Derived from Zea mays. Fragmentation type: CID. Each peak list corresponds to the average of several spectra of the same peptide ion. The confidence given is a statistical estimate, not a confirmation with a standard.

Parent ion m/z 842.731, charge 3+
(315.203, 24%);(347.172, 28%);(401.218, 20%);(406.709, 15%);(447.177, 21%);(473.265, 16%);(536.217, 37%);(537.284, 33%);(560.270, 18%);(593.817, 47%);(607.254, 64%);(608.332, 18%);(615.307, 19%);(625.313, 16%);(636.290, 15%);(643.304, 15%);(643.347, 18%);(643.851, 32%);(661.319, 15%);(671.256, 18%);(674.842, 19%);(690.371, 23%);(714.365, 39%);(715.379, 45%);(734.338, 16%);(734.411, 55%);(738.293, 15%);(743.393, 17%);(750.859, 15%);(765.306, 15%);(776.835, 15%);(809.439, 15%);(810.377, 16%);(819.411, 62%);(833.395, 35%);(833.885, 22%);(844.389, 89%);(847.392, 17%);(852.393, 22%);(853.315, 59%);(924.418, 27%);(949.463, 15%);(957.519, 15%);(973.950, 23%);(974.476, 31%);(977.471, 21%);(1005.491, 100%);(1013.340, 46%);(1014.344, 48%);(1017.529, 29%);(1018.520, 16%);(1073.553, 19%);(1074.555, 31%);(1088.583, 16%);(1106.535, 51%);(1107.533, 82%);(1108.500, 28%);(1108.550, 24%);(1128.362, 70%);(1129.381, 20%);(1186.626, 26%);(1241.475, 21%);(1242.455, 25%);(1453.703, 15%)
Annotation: y(4) 536.217; y(5) +A 607.254; y(6) +M 738.293; y(7) +D 853.315; y(8) +C[+57.0215] 1013.340; y(9) +D 1128.362; y(10) +L 1241.475; y(13)(2+) +VLV 776.835; b(8) 714.365; b(10) +PY 974.476; b(11) +V 1073.553; b(12) +L 1186.626; b(7)-H2O 625.313; int PYVL 473.265; y(8) M+1 1014.344; y(9) M+1 1129.381
Peptide: VSGVVSNAPYVLVLDC[+57.0215]DMAC[+57.0215]NSR (0.99)
Modified residues: carbamidomethylation on C16 and carbamidomethylation on C20; Intensity explained: 29%; Cleavages seen: 11 of 22; Residues whose order the peaks leave open: V1-A8, P9-Y10, C20-R23